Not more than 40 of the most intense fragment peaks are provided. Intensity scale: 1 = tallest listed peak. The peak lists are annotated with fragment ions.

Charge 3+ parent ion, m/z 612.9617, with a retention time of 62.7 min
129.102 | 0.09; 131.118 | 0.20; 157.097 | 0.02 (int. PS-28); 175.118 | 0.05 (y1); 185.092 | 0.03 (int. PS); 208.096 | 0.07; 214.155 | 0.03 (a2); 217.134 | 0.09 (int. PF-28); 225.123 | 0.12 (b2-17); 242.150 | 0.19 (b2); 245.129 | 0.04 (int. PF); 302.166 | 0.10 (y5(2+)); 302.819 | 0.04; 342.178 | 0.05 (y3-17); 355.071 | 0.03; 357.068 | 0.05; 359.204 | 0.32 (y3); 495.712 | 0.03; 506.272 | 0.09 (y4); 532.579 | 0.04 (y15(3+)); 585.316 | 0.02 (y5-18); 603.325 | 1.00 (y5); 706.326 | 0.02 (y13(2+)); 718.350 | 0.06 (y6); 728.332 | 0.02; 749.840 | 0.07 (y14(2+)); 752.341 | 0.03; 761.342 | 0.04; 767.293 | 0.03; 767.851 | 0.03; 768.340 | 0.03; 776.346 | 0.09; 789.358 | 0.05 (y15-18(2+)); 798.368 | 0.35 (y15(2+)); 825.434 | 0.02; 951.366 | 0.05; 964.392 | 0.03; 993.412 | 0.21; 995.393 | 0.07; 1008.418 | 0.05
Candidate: LQPSSSPETGLDPFPSR with a sodium ion in place of a proton (+21.982 Da); the site is not settled
ID confidence: 0.90
From protein: Ataxin-2-like protein (Atxn2l, Q7TQH0)
Position in protein: 557-573
Organism: Mus musculus
Measured neutral mass: 1835.863 Da

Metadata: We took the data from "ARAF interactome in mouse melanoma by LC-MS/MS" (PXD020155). Taxonomy: Mus musculus. Conditions of this sample: strain: NRAS-mutated mouse melanoma cells; material: cultured melanoma cells; medium: HAM F-12 with 10% fetal bovine serum; extract: anti-ARAF immunoprecipitation, on-bead tryptic digest. Protease: trypsin. Data were collected with HCD fragmentation on Q Exactive HF-X.